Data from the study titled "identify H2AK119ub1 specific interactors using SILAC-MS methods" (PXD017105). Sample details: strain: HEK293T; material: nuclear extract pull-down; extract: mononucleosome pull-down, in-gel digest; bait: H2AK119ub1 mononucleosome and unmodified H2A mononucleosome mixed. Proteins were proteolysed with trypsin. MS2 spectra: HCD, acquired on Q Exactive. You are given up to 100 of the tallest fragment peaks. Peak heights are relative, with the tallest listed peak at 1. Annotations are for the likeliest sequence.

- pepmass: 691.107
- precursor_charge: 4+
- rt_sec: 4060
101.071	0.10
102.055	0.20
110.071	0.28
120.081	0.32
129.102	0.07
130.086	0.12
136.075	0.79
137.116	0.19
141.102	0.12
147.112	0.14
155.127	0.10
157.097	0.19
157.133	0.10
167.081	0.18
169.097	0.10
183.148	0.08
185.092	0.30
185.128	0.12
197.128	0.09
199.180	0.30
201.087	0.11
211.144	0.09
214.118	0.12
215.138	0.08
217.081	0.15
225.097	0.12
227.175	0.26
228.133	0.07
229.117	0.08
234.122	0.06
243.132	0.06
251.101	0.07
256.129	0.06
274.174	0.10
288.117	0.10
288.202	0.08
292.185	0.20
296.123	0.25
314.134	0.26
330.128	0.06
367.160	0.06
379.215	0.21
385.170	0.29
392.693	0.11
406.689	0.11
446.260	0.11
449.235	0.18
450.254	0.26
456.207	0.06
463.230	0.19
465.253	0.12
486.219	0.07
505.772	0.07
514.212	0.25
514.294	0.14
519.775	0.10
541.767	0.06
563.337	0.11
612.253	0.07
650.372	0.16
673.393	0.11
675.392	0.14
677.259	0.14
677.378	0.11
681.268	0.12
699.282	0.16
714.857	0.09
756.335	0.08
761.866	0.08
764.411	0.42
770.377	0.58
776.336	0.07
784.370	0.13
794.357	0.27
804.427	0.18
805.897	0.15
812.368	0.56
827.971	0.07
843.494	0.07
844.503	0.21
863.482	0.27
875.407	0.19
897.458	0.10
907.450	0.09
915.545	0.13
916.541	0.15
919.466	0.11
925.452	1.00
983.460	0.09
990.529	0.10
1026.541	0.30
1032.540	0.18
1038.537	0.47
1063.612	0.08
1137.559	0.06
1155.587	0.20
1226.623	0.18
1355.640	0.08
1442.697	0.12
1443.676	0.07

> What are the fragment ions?
155.127 y1 +K(+8), 292.185 y2 +H, 379.215 y3 +S, 450.254 y4 +A, 563.337 y5 +L, 650.372 y6 +S, 764.411 y7 +N, 863.482 y8 +V, 1026.541 y9 +Y, 1155.587 y10 +E, 1226.623 y11 +A, 1442.697 y13 +SE, 770.377 y14 2+ +P, 805.897 y15 2+ +A, 612.253 b6, 699.282 b7 +S, 812.368 b8 +L, 406.689 b8 2+, 925.452 b9 +L, 463.230 b9 2+, 1038.537 b10 +I, 519.775 b10 2+, 137.116 y1-H2O, 274.174 y2-H2O, 761.866 y14-NH3 2+, 794.357 b8-H2O, 907.450 b9-H2O, 784.370 a8, 897.458 a9, 141.102 internal AP-CO, 157.097 internal PS-CO, 157.133 internal LA-CO, 167.081 internal PS-H2O, 169.097 internal AP, 185.092 internal PS, 185.128 internal LA, 199.180 internal LL-CO, 201.087 internal EA, 214.118 internal VN, 217.081 internal SE, 225.097 internal SH, 227.175 internal LL, 256.129 internal APS, 288.117 internal SEA, 296.123 internal PSE-H2O, 314.134 internal PSE, 330.128 internal EAE, 385.170 internal APSE, 514.212 internal PSEAE, 102.055 imm. E, 110.071 imm. H, 136.075 imm. Y

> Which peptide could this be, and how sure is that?
IGC(cam)HGSSLLILAPSEAEYVNSLASHK(+8)
ID confidence: very strong

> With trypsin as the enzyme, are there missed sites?
No missed sites.